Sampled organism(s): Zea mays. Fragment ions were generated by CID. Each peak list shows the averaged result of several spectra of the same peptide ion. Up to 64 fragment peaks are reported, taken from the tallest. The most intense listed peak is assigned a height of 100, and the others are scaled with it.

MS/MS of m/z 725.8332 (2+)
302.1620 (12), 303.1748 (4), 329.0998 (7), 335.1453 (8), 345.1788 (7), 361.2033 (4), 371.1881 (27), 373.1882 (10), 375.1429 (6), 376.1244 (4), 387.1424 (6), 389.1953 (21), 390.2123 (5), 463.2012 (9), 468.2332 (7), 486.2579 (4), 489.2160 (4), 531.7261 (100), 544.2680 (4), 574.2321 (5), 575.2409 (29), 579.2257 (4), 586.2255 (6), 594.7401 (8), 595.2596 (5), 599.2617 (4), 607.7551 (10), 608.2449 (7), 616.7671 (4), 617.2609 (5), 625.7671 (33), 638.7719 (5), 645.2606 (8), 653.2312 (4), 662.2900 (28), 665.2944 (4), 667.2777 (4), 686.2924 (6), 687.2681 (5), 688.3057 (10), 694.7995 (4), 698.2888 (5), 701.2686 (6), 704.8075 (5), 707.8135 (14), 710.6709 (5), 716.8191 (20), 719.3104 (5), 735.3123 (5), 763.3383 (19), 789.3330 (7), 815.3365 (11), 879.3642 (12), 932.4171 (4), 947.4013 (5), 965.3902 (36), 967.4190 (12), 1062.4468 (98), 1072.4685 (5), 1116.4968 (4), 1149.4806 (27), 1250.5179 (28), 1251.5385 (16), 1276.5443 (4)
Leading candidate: TVTSPSDTAQQC[+57.0215]R
ID confidence: confident, 99%
Modified residues: carbamidomethylation on C12; Chemical formula: C56H95N19O24S
Peak labels: 335.1453 y2, 463.2012 y3, 662.2900 y5, 763.3383 y6, 965.3902 y8, 1062.4468 y9, 531.7261 y9^2, 1149.4806 y10, 575.2409 y10^2, 1250.5179 y11, 625.7671 y11^2, 302.1620 b3, 389.1953 b4, 486.2579 b5, 688.3057 b7, 789.3330 b8, 1116.4968 b11, 1276.5443 b12, 574.2321 y4-17, 645.2606 y5-17, 947.4013 y8-18, 616.7671 y11-18^2, 617.2609 y11-17^2, 371.1881 b4-18, 468.2332 b5-18, 361.2033 a4, 716.8191 parent-18^2, 375.1429 int(SDTA), 387.1424 int(SPSD), 1251.5385 y11 M+1